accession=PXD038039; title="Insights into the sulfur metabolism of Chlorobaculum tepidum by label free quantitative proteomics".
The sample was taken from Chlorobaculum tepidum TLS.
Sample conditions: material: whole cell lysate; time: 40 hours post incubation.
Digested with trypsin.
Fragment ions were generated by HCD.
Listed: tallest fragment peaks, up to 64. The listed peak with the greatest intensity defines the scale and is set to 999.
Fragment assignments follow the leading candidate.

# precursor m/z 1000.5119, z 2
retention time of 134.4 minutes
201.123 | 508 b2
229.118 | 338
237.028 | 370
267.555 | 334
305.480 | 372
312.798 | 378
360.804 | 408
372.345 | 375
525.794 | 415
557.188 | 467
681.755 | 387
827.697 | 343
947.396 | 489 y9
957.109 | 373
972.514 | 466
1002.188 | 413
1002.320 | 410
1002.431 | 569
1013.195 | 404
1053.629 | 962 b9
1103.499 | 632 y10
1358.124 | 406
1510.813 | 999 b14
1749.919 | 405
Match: TVVEEIILRPTSGDIQDD
Match probability: 60%
Alternatives: something unlisted [40%]
Precursor neutral mass: 1999.009 Da